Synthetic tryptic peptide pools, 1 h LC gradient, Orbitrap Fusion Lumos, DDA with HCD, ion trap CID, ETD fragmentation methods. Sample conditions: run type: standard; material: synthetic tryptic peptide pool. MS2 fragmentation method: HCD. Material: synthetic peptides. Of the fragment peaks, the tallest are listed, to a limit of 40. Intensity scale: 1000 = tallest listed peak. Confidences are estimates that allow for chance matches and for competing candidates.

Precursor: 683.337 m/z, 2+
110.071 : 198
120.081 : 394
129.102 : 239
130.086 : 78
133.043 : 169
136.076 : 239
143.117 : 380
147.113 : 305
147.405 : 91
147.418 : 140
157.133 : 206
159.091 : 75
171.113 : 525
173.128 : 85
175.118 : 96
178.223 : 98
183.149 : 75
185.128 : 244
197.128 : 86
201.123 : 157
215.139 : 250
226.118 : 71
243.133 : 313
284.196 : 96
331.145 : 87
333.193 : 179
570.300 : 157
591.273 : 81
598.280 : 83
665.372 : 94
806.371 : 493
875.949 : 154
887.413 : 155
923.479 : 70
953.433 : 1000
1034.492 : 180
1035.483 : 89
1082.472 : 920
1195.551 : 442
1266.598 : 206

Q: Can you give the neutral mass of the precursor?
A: Mass (neutral) 1364.659 Da, computed as (m/z − 1.00728) × 2.

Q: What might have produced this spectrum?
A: VAIEFSQEEWK [99%]

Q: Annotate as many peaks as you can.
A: 120.081 [immonium F]; 129.102 [y1-H2O]; 130.086 [y1-NH3]; 143.117 [a2]; 147.113 [y1]; 157.133 [int(AI-CO)]; 159.091 [immonium W]; 171.113 [b2]; 185.128 [int(AI)]; 215.139 [int(IE-CO)]; 243.133 [int(IE)]; 284.196 [b3]; 333.193 [y2]; 591.273 [y4]; 598.280 [y9²⁺]; 806.371 [y6]; 887.413 [b8-NH3]; 953.433 [y7]; 1082.472 [y8]; 1195.551 [y9]; 1266.598 [y10]

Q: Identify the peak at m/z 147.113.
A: That peak, m/z 147.113, is y1: the last residue (K), charge 1+.